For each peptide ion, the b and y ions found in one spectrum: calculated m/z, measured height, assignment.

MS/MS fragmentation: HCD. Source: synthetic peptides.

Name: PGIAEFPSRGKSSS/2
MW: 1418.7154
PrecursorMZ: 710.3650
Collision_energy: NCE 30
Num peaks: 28
155.08 55 b_2
268.17 54 b_3
280.11 2 y_3
339.20 29 b_4
408.21 1 y_4
465.23 3 y_5
468.25 34 b_5
476.75 4 y_9²⁺
541.27 2 y_10²⁺
570.81 18 b_11²⁺
576.79 12 y_11²⁺
614.33 15 b_12²⁺
615.31 20 b_6
621.33 3 y_6
633.33 14 y_12²⁺
657.84 14 b_13²⁺
661.84 19 y_13²⁺
708.36 5 y_7
712.37 1 b_7
805.42 100 y_8
952.48 61 y_9
955.50 2 b_9
1012.52 2 b_10
1081.53 43 y_10
1140.62 4 b_11
1152.56 58 y_11
1265.65 5 y_12
1322.67 12 y_13

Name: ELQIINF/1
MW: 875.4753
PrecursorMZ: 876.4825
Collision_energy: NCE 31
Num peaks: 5
243.13 11 b_2
280.13 9 y_2
371.19 100 b_3
484.28 32 b_4
597.36 3 b_5

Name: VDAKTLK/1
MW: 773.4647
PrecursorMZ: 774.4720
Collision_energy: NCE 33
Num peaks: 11
147.11 22 y_1
215.10 33 b_2
260.20 13 y_2
286.14 20 b_3
361.24 63 y_3
414.23 34 b_4
489.34 21 y_4
515.28 100 b_5
560.38 90 y_5
628.37 40 b_6
675.40 14 y_6

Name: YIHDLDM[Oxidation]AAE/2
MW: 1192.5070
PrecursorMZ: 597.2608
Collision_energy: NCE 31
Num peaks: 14
148.06 92 y_1
219.10 69 y_2
290.13 5 y_3
379.18 8 b_6²⁺
414.21 12 b_3
452.70 100 b_7²⁺
488.22 40 b_8²⁺
523.73 5 b_9²⁺
529.24 12 b_4
642.32 10 b_5
757.35 32 b_6
904.39 58 b_7
975.42 77 b_8
1046.46 23 b_9

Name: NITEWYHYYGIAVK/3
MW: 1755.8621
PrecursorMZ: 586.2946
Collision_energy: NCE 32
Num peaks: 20
147.11 47 y_1
228.13 36 b_2
244.17 2 y_5²⁺
246.18 27 y_2
317.22 25 y_3
329.18 5 b_3
407.23 2 y_7²⁺
430.30 4 y_4
475.76 35 y_8²⁺
487.32 18 y_5
557.29 24 y_9²⁺
650.33 40 y_10²⁺
714.85 22 y_11²⁺
765.37 100 y_12²⁺
805.89 2 b_13²⁺
813.45 48 y_7
821.92 4 y_13²⁺
950.51 45 y_8
1113.57 21 y_9
1299.65 8 y_10

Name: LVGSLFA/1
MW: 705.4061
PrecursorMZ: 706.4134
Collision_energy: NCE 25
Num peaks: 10
213.16 7 b_2
237.12 15 y_2
270.18 5 b_3
350.21 10 y_3
357.21 35 b_4
437.24 6 y_4
470.30 100 b_5
494.26 25 y_5
593.33 4 y_6
617.37 83 b_6

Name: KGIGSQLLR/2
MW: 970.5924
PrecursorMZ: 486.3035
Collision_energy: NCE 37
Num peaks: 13
175.12 25 y_1
186.12 10 b_2
288.20 5 y_2
299.21 6 b_3
356.23 1 b_4
401.29 5 y_3
529.35 5 y_4
571.32 2 b_6
616.38 11 y_5
673.40 69 y_6
684.40 3 b_7
786.48 26 y_7
843.50 100 y_8

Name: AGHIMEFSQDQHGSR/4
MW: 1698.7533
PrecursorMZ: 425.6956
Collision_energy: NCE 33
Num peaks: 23
129.07 8 b_2
175.12 22 y_1
228.62 20 y_4²⁺
262.15 14 y_2
266.12 90 b_3
292.65 10 y_5²⁺
319.17 92 y_3
350.16 27 y_6²⁺
379.21 46 b_4
414.19 14 y_7²⁺
456.23 68 y_4
457.71 100 y_8²⁺
510.25 38 b_5
531.24 23 y_9²⁺
543.58 2 y_14³⁺
584.29 41 y_5
595.76 2 y_10²⁺
639.29 42 b_6
699.32 64 y_6
786.36 5 b_7
827.38 10 y_7
914.41 13 y_8
1061.48 2 y_9

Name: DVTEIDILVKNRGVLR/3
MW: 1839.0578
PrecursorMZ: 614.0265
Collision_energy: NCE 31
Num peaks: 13
175.12 5 y_1
215.10 29 b_2
316.15 11 b_3
421.77 3 y_7²⁺
445.19 5 b_4
471.30 5 y_8²⁺
527.85 10 y_9²⁺
558.28 1 b_5
584.39 21 y_10²⁺
641.90 46 y_11²⁺
698.44 50 y_12²⁺
762.96 35 y_13²⁺
813.49 100 y_14²⁺

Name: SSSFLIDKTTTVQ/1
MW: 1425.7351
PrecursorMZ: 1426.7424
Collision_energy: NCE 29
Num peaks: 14
409.17 17 b_4
522.26 70 b_5
635.34 34 b_6
677.38 38 y_6
750.37 27 b_7
792.41 45 y_7
878.46 23 b_8
905.49 15 y_8
979.51 100 b_9
1018.58 7 y_9
1080.56 42 b_10
1181.60 37 b_11
1252.68 22 y_11
1280.67 60 b_12

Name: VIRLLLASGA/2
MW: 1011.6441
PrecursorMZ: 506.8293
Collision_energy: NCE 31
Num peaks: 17
147.08 75 y_2
213.16 3 b_2
234.11 44 y_3
298.22 2 b_5²⁺
305.15 8 y_4
354.76 4 b_6²⁺
369.26 9 b_3
418.23 3 y_5
433.79 2 b_8²⁺
482.34 7 b_4
595.43 43 b_5
708.51 75 b_6
779.55 100 b_7
800.50 11 y_8
866.58 57 b_8
913.58 2 y_9
923.60 19 b_9

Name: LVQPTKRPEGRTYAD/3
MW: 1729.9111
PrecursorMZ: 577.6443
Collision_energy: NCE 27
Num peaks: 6
213.16 13 b_2
341.22 9 b_3
647.33 2 y_11²⁺
695.86 100 y_12²⁺
759.89 53 y_13²⁺
809.42 7 y_14²⁺